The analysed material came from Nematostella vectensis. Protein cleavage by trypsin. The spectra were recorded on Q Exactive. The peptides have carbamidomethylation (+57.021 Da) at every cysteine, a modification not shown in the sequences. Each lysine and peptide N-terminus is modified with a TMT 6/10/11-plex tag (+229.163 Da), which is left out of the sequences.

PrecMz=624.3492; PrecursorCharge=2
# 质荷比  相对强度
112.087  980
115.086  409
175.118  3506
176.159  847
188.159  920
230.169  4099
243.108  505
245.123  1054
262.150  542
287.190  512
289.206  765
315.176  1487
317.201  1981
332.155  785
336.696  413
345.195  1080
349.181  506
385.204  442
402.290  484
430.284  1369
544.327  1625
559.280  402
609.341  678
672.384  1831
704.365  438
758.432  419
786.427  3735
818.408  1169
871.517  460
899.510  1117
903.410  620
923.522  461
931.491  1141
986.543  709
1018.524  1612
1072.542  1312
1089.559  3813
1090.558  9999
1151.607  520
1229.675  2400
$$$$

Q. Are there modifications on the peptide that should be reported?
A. No, nothing to report.

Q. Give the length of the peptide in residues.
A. Residues: 9.

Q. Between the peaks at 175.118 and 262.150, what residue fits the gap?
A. With a residue mass of 87.032, serine (S) matches the gap of 87.032.

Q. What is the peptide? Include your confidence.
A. SLNQNLSSR
Confidence: 99%

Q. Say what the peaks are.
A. {"175.118": "y1", "262.150": "y2", "349.181": "y3", "704.365": "y6", "818.408": "y7", "931.491": "y8", "317.201": "b1", "430.284": "b2", "544.327": "b3", "672.384": "b4", "786.427": "b5", "899.510": "b6", "986.543": "b7", "245.123": "y2-NH3", "332.155": "y3-NH3", "559.280": "y5-NH3", "289.206": "a1", "402.290": "a2", "758.432": "a5", "871.517": "a6", "243.108": "int NQ", "112.087": "Imm-R-NH3", "230.169": "cleaved tag"}

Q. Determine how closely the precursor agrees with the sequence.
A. From the calculated m/z, 624.3489, an error of +0.5 ppm follows.

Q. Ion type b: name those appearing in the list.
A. b1, b2, b3, b4, b5, b6 and b7.

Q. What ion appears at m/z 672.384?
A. The ion b4 accounts for m/z 672.384: the first 4 residues (SLNQ), charge 1+.

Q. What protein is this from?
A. THD domain-containing protein (NEMVEDRAFT_v1g200880, A7RR53), residues 390 to 398.